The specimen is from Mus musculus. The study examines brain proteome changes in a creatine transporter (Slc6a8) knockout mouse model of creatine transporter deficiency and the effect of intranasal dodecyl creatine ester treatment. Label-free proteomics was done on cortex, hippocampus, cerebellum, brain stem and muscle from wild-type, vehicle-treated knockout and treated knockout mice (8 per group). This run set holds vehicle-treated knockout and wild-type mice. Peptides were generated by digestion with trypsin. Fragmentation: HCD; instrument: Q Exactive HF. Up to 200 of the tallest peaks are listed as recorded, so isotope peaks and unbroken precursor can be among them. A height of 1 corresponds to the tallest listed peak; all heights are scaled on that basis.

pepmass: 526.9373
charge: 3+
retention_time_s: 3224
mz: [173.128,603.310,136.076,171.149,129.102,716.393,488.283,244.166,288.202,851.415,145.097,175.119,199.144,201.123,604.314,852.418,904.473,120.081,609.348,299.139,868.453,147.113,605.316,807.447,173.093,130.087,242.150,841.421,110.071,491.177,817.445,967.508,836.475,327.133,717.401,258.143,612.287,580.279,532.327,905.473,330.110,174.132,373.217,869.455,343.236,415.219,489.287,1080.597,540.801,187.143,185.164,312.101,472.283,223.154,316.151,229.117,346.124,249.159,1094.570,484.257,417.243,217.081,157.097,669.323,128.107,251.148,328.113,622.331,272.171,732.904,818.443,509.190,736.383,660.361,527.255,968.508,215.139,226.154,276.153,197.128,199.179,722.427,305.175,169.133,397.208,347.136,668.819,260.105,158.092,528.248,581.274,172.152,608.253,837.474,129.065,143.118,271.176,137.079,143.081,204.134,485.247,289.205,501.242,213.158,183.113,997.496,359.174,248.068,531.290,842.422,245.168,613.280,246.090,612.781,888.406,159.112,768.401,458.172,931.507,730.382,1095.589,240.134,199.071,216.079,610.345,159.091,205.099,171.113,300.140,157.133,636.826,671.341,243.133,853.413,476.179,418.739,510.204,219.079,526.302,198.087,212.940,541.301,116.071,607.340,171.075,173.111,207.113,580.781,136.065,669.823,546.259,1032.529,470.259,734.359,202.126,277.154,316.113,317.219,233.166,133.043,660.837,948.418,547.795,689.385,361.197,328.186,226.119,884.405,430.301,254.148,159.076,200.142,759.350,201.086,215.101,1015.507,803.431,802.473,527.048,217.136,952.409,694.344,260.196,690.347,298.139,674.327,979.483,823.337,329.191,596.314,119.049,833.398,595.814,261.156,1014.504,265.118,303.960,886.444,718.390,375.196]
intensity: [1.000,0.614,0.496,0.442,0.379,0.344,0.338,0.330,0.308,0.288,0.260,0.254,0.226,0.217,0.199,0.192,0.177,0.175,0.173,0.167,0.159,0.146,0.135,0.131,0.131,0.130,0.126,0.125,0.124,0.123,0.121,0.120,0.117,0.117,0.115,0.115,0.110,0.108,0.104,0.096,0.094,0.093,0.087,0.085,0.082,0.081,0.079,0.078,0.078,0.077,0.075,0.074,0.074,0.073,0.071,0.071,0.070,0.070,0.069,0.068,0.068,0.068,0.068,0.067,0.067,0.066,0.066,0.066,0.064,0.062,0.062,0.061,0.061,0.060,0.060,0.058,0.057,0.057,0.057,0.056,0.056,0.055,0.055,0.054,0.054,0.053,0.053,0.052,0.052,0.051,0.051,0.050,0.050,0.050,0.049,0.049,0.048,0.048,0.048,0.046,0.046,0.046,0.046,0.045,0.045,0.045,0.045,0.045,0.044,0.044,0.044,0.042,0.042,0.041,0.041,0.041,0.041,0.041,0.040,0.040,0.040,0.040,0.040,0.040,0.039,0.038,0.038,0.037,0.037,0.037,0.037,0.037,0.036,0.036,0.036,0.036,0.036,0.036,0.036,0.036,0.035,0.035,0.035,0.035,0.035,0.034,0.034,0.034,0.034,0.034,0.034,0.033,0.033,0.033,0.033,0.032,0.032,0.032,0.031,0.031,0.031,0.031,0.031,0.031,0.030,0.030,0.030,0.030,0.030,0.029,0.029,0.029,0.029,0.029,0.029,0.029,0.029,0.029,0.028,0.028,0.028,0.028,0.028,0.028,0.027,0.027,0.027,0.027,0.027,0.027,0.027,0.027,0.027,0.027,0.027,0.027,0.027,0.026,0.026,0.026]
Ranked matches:
- TAYYLMNIHVTPR: 90%
PTMs: none
Monoisotopic mass: 1577.8024 Da
Precursor mass error: -7.8 ppm
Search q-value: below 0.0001
Organism: Mus musculus
Residues the ladder does not order: T1-A2
Matched peaks: 110.071 is imm H; 136.076 is imm Y; 137.079 is imm Y 13C; 145.097 is a(2); 158.092 is y(1)-NH3; 173.093 is b(2); 175.119 is y(1); 272.171 is y(2); 305.175 is y(5)²⁺; 373.217 is y(3); 418.739 is y(7)²⁺; 472.283 is y(4); 484.257 is y(8)²⁺; 540.801 is y(9)²⁺; 541.301 is y(9)²⁺ 13C; 609.348 is y(5); 610.345 is y(5) 13C; 622.331 is y(10)²⁺; 694.344 is b(12)-NH3²⁺; 722.427 is y(6); 730.382 is y(12)-H2O²⁺; 836.475 is y(7); 837.474 is y(7) 13C; 967.508 is y(8); 968.508 is y(8) 13C; 1080.597 is y(9)
Another precursor seems to contribute: VVESMQSTLDAEIR (3+, m/z 526.60): 199.144 is b(2); 288.202 is y(2); 328.186 is b(3); 415.219 is b(4); 417.243 is y(3); 488.283 is y(4); 546.259 is b(5); 603.310 is y(5); 716.393 is y(6); 904.473 is y(8); 1032.529 is y(9)